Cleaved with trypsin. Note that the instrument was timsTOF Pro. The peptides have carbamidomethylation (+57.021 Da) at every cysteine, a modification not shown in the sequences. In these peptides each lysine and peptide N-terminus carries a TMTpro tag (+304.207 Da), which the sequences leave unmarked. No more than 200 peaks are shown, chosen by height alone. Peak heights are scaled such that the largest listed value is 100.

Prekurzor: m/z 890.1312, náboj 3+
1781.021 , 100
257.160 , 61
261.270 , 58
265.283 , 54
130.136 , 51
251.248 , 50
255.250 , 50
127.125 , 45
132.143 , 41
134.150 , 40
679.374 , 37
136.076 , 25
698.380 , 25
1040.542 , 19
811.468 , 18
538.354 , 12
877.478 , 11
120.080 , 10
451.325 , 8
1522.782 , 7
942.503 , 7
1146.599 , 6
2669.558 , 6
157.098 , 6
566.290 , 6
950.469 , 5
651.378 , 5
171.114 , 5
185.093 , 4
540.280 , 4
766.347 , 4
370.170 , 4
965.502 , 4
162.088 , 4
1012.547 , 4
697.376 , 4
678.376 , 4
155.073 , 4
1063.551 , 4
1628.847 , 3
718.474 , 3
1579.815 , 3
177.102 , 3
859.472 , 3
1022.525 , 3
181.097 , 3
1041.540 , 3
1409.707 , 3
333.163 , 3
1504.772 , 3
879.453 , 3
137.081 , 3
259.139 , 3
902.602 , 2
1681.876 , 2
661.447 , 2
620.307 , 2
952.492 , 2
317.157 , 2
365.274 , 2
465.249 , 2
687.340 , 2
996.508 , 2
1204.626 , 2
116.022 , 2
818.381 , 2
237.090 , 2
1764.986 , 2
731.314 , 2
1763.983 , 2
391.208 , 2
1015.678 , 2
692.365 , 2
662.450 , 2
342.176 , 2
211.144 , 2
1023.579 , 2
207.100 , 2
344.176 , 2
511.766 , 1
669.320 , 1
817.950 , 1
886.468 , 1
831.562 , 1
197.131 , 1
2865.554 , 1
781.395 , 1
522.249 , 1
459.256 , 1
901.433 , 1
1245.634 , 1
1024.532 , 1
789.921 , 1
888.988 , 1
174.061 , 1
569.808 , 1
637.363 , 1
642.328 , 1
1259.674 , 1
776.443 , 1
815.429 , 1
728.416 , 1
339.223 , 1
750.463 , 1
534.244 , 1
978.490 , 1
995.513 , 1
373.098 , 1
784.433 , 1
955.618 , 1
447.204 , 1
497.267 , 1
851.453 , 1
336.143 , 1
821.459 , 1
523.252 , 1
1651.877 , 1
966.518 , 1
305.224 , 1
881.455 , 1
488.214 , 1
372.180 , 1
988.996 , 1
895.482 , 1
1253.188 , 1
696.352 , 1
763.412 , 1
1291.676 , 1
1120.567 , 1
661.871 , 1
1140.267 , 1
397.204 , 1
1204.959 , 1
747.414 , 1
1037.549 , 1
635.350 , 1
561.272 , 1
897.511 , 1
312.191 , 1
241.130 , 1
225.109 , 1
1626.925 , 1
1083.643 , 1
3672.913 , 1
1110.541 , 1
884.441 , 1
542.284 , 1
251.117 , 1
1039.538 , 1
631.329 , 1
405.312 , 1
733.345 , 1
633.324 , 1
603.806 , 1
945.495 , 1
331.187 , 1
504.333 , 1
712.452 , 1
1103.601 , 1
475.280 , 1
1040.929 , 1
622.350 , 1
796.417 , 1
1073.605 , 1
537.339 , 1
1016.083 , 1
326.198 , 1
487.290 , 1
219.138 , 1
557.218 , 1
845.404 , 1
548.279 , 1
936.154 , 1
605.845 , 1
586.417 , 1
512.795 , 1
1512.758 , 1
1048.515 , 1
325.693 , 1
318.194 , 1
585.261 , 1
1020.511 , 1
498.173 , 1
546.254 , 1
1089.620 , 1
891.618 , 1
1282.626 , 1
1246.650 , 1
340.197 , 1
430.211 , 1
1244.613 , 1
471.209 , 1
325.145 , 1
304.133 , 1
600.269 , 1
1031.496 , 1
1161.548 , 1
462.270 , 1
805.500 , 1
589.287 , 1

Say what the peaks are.
451.325 -> y1 | 538.354 -> y2 | 698.380 -> y3 | 811.468 -> y4 | 942.503 -> y5 | 1146.599 -> y7 | 1259.674 -> y8 | 1628.847 -> y12 | 995.513 -> y15^2 | 465.249 -> b1 | 566.290 -> b2 | 679.374 -> b3 | 776.443 -> b4 | 877.478 -> b5 | 1040.542 -> b6 | 1409.707 -> b10 | 1522.782 -> b11 | 1579.815 -> b12 | 548.279 -> b2-H2O | 859.472 -> b5-H2O | 1022.525 -> b6-H2O | 1504.772 -> b11-H2O | 651.378 -> a3 | 1012.547 -> a6 | 884.441 -> prec-NH3^3 | 312.191 -> int. TIP | 370.170 -> int. PSGQ | 540.280 -> int. PSGQIG | 546.254 -> int. PTYPS | 120.080 -> imm(F) | 136.076 -> imm(Y) | 127.125 -> tag reporter | 130.136 -> tag reporter | 132.143 -> tag reporter | 134.150 -> tag reporter | 137.081 -> imm(Y)+i | 1041.540 -> b6+i

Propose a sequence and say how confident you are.
CTIPTYPSGQIGFMLCSK
ID confidence: 99%
Lower-ranked matches: -

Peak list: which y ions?
y1, y2, y3, y4, y5, y7, y8, y12 and y15.